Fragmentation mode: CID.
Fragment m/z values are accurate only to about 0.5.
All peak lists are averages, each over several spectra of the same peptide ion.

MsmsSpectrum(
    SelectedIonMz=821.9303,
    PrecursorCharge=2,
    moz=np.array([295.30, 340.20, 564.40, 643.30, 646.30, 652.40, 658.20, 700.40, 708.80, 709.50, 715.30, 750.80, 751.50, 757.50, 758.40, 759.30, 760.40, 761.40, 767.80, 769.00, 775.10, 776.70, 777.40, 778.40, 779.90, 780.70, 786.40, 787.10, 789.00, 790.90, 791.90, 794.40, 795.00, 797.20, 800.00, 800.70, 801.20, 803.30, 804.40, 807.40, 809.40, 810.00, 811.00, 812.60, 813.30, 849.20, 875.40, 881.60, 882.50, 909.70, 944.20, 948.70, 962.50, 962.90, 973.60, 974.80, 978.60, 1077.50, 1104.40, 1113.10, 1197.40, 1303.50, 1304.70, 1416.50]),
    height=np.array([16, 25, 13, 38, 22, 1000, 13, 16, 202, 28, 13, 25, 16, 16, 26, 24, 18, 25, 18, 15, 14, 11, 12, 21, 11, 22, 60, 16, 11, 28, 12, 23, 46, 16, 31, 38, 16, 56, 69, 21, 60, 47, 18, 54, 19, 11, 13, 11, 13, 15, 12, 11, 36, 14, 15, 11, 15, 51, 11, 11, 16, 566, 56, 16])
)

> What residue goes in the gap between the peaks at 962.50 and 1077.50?
With a residue mass of 115.03, aspartate (D) matches the gap of 115.00.

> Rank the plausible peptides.
  LLIPEDSNDSLDLAK (0.99)

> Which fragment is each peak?
mz,ion
646.30,y_6
761.40,y_7
962.50,y_9
1077.50,y_10
1303.50,y_12
652.40,y_12^2
708.80,y_13^2
340.20,b_3
643.30,y_12-H2O^2
1304.70,y_12 isotope

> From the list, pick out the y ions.
y6, y7, y9, y10, y12 and y13.

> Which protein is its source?
SET domain-containing protein 8 (set8, O14135), residues 261 to 275.

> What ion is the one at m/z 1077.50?
m/z 1077.50 is y_10: the last 10 residues (DSNDSLDLAK), charge 1+.

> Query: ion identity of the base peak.
The ion at m/z 652.40 is y_12^2, corresponding to the last 12 residues (PEDSNDSLDLAK), charge 2+.